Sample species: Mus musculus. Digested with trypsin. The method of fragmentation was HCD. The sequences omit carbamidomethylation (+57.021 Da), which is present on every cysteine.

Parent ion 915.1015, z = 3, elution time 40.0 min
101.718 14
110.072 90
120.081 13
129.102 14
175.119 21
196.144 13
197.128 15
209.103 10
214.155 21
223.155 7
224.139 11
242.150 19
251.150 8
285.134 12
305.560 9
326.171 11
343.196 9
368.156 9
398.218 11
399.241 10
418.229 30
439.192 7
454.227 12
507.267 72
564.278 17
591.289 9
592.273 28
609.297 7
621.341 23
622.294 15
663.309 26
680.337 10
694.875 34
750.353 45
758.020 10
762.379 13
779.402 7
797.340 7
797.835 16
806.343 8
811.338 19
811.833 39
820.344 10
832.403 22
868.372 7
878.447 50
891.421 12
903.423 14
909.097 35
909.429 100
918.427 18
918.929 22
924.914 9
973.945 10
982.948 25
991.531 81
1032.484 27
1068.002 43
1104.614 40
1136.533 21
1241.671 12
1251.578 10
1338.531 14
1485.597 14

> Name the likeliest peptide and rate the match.
QLTEHAVEGDCDFHILKQDGQFR, 0.99

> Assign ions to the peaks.
110.072	imm(H)
120.081	imm(F)
175.119	y1
209.103	int(HA)
214.155	a2
223.155	int(HI-CO)
224.139	b2-H2O
242.150	b2
251.150	int(HI)
285.134	int(FH)
326.171	b3-NH3
343.196	b3
368.156	int(TEH)
398.218	int(FHI)
439.192	int(TEHA)
454.227	b4-H2O
507.267	y4
591.289	b5-H2O
592.273	b5-NH3
609.297	b5
621.341	y10++
622.294	y5
663.309	b6-NH3
680.337	b6
694.875	y11++
750.353	y6
762.379	b7-NH3
779.402	b7
811.338	b14-H2O++
811.833	b14-NH3++
820.344	b14++
832.403	y13++
868.372	b15-NH3++
878.447	y7
891.421	b8-NH3
909.097	parent-H2O+++
909.429	parent-NH3+++
918.427	y15++
918.929	y15++ iso1
924.914	b16-NH3++
973.945	y16-H2O++
982.948	y16++
991.531	y8
1032.484	y17++
1068.002	y18++
1104.614	y9
1136.533	y19++
1241.671	y10
1251.578	y21++
1338.531	b12-NH3
1485.597	b13-NH3

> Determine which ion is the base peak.
m/z: 909.429 | Ion: parent-NH3+++ | Description: the whole peptide after loss of ammonia

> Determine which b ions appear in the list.
b2, b3, b5, b6, b7 and b14.